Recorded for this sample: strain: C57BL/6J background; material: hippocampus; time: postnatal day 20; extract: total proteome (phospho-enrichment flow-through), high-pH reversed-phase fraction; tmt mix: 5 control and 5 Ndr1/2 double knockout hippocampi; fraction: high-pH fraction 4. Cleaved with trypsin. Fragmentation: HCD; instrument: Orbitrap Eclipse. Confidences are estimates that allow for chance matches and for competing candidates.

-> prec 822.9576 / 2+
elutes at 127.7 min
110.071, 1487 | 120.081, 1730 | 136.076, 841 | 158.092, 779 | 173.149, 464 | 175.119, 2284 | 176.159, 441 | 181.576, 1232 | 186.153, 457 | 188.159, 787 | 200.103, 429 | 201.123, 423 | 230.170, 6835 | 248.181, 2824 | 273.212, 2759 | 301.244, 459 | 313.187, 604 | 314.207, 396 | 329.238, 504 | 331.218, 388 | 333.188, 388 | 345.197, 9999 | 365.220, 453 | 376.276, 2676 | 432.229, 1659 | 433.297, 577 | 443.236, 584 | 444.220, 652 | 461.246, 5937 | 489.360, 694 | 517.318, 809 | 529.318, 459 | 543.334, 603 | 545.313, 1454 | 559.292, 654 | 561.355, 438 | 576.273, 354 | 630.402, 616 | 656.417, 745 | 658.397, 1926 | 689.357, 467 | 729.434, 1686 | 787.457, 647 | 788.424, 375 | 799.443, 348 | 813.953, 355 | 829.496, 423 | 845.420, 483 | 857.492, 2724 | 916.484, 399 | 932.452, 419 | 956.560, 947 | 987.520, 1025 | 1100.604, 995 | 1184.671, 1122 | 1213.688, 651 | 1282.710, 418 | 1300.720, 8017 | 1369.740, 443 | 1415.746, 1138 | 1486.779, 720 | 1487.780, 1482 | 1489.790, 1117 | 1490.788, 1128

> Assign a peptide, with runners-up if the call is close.
[TMT6plex]-N[Deamidated]SILAQVLDQSAR
Confidence: high, 99%

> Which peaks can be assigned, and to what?
ion	m/z
b1	345.197
y12	1300.720
whole tag	230.170
y4	461.246
b6	857.492
y1	175.119
b4	658.397
b5	729.434
b2	432.229
b3	545.313
b9	1184.671
y9	987.520
y10	1100.604
b7	956.560
a3	517.318
y1-NH3	158.092
y4-NH3	444.220
y11	1213.688
a4	630.402
internal LAQ	313.187
y4-H2O	443.236
y6	689.357
internal AQ	200.103
internal SI	201.123
a6	829.496
y12-H2O	1282.710
y8	916.484
internal SIL	314.207
y3	333.188
y7	788.424
precursor-H2O++	813.953
y5	576.273